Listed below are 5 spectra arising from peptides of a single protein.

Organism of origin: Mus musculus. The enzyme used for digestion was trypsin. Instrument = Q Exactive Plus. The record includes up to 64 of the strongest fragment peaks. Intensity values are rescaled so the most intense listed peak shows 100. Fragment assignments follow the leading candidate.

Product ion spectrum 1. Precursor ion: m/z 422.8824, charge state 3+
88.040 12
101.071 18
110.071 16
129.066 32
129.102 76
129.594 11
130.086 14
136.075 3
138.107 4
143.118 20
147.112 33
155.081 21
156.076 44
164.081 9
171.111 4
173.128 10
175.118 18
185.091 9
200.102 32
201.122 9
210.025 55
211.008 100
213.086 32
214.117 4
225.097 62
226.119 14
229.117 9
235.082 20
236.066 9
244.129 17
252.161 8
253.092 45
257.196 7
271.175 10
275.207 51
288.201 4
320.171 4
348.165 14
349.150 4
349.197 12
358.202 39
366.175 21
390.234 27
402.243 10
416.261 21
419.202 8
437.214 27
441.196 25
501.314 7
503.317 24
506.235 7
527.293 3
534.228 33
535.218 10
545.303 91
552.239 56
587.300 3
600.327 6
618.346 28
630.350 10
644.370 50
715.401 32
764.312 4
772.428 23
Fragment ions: 147.11 y(1)+ +K, 275.21 y(2)+ +K, 138.11 y(2)++, 390.23 y(3)+ +D, 503.32 y(4)+ +I, 252.16 y(4)++, 618.35 y(5)+ +D, 715.40 y(6)+ +P, 358.20 y(6)++, 253.09 b(2)+ +N[Deamidated]H, 366.18 b(3)+ +I, 437.21 b(4)+ +A, 552.24 b(5)+ +D, 764.31 b(7)+ +PD, 129.10 y(1)-H2O+, 130.09 y(1)-NH3+, 257.20 y(2)-H2O+, 129.59 y(2)-NH3++, 600.33 y(5)-H2O+, 349.20 y(6)-H2O++, 235.08 b(2)-H2O+, 236.07 b(2)-NH3+, 348.17 b(3)-H2O+, 349.15 b(3)-NH3+, 419.20 b(4)-H2O+, 534.23 b(5)-H2O+, 535.22 b(5)-NH3+, 88.04 a(1)+, 225.10 a(2)+, 185.09 internal-DP-CO, 201.12 internal-DI-CO, 213.09 internal-DP, 229.12 internal-DI, 244.13 internal-DK, 441.20 internal-DPDI, 110.07 imm. H
Sequence: N[Deamidated]HIADPDIDKK (0.99)

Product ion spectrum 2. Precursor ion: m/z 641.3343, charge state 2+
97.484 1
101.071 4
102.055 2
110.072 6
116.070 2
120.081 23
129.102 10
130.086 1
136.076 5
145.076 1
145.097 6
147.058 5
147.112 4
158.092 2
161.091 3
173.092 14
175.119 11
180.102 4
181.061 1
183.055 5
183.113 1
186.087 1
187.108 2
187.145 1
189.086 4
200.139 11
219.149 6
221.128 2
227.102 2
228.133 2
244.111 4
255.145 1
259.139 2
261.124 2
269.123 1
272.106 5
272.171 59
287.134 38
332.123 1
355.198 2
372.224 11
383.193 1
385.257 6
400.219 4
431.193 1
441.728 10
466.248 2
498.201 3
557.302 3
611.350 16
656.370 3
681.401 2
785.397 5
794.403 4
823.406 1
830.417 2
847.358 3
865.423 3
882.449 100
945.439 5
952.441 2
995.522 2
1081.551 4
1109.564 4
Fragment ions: 175.12 y(1)+ +R, 385.26 y(3)+ +PI, 611.35 y(5)+ +PE, 785.40 y(6)+ +C[Propionamide], 882.45 y(7)+ +P, 441.73 y(7)++, 173.09 b(2)+ +TA, 287.13 b(3)+ +N, 400.22 b(4)+ +I, 158.09 y(1)-NH3+, 865.42 y(7)-NH3+, 269.12 b(3)-H2O+, 383.19 b(4)-NH3+, 145.10 a(2)+, 259.14 a(3)+, 372.22 a(4)+, 186.09 internal-AN, 200.14 internal-NI-CO, 227.10 internal-PE, 228.13 internal-NI, 244.11 internal-PC[Propionamide]-CO, 272.11 internal-PC[Propionamide], 498.20 internal-PC[Propionamide]PE, 102.06 imm. E
Sequence: TANIPC[Propionamide]PEPIR (0.85)

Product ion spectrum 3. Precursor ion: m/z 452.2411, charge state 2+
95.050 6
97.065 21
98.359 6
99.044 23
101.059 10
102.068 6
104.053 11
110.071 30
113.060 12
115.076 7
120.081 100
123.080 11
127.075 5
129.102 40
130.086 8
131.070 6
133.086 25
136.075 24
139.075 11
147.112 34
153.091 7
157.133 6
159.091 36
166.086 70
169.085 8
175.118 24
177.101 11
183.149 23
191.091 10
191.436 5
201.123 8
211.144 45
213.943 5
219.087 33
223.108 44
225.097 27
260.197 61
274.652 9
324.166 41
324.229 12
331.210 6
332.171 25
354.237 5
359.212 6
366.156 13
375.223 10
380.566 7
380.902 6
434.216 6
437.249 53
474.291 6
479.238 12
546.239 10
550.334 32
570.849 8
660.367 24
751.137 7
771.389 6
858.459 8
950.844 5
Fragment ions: 166.09 y(1)+ +F, 223.11 y(2)+ +G, 225.10 b(2)+ +SH, 324.17 b(3)+ +V, 437.25 b(4)+ +L, 550.33 b(5)+ +L, 104.05 imm. M, 110.07 imm. H, 120.08 imm. F
Sequence: SHVLLMGF (0.99)

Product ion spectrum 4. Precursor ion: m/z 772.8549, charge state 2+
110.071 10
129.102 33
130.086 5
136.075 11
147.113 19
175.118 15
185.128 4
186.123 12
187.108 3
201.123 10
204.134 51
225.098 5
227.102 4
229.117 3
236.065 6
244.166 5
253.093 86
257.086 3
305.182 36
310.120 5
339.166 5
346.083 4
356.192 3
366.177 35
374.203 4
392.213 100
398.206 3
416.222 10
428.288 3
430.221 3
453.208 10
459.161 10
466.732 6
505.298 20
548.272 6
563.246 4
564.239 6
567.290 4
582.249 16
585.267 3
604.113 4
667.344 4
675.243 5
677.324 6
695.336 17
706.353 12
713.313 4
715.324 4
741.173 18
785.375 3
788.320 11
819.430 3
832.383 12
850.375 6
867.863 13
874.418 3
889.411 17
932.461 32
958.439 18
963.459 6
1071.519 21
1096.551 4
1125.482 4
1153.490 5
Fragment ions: 147.11 y(1)+ +K, 204.13 y(2)+ +G, 305.18 y(3)+ +T, 392.21 y(4)+ +S, 505.30 y(5)+ +I, 713.31 y(7)+ +GC[Trioxidation], 850.38 y(8)+ +H, 963.46 y(9)+ +I, 253.09 b(2)+ +DH, 366.18 b(3)+ +I, 453.21 b(4)+ +S, 582.25 b(5)+ +E, 695.34 b(6)+ +I, 889.41 b(8)+ +HG, 1153.49 b(10)+ +C[Trioxidation]I, 129.10 y(1)-H2O+, 130.09 y(1)-NH3+, 186.12 y(2)-H2O+, 187.11 y(2)-NH3+, 374.20 y(4)-H2O+, 564.24 b(5)-H2O+, 677.32 b(6)-H2O+, 225.10 a(2)+, 667.34 a(6)+, 201.12 internal-IS, 346.08 internal-HGC[Trioxidation], 110.07 imm. H
Sequence: DHISEIHGC[Trioxidation]ISTGK (0.90)

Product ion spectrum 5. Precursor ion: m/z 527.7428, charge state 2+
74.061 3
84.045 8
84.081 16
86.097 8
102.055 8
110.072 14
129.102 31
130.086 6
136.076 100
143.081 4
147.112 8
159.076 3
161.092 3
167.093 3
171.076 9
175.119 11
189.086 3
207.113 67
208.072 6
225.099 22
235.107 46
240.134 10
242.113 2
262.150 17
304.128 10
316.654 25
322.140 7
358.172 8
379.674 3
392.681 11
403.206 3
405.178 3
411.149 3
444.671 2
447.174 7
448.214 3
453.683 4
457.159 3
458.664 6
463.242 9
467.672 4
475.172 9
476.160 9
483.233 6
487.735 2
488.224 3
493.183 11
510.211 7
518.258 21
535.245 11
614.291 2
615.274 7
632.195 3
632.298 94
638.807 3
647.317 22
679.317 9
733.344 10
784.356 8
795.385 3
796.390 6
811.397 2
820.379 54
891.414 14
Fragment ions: 175.12 y(1)+ +R, 262.15 y(2)+ +S, 448.21 y(4)+ +GE, 535.25 y(5)+ +S, 632.30 y(6)+ +P, 316.65 y(6)++, 733.34 y(7)+ +T, 820.38 y(8)+ +S, 891.41 y(9)+ +A, 235.11 b(2)+ +YA, 322.14 b(3)+ +S, 614.29 y(6)-H2O+, 615.27 y(6)-NH3+, 358.17 y(7)-H2O++, 304.13 b(3)-H2O+, 405.18 b(4)-H2O+, 207.11 a(2)+, 159.08 internal-AS, 161.09 internal-ST-CO, 171.08 internal-ST-H2O, 189.09 internal-ST, 242.11 internal-PSG, 74.06 imm. T, 84.05 imm. E-H2O, 102.06 imm. E, 136.08 imm. Y
Sequence: YASTPSGESR (0.99)

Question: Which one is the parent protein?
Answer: Serine/threonine-protein kinase RIO1 (Riok1, Q922Q2).

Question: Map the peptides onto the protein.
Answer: DHISEIHGCISTGK (176-189), YASTPSGESR (195-204), TANIPCPEPIR (258-268), SHVLLMGF (271-278), NHIADPDIDKK (521-531).

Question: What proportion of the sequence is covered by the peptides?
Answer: Residues covered: 54; residues in the protein: 567; coverage: 10%.